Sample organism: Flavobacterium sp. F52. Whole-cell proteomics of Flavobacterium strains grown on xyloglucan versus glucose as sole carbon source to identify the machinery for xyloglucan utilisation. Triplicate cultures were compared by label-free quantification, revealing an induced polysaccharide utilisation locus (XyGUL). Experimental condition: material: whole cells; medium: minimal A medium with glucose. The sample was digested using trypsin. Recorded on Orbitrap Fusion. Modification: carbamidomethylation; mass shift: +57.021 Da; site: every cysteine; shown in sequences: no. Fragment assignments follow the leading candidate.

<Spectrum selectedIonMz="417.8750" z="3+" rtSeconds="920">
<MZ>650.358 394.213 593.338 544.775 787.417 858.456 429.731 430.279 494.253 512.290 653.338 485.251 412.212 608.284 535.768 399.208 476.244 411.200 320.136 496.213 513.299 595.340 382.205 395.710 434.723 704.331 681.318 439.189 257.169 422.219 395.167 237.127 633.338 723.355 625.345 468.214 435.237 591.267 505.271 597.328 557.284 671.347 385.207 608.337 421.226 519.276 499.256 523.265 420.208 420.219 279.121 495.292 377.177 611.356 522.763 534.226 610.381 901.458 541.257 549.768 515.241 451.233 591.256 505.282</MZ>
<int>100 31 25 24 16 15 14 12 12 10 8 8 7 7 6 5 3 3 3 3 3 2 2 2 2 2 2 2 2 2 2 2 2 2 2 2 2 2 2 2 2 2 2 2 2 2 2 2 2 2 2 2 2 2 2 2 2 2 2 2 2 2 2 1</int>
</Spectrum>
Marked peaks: 377.177 = internal-GYGV; 394.213 = y7^2+; 395.167 = internal-EAHG; 429.731 = y8^2+; 430.279 = y4; 439.189 = internal-TEAH; 485.251 = y9-18^2+; 494.253 = y9^2+; 535.768 = y10-18^2+; 544.775 = y10^2+; 593.338 = y5; 633.338 = y6-17; 650.358 = y6; 787.417 = y7; 858.456 = y8
Candidates, best first: {"YTEAHGYGVVR": "almost certain, 99%"}
Formula: C56H82N16O17
Mass error: -1.0 ppm
Matched intensity: 68%
Cleavages seen: 7 of 10
From protein: Methionine aminopeptidase (map, A0ABY0M3M3)
Order not fixed by the main ion series: G8-R11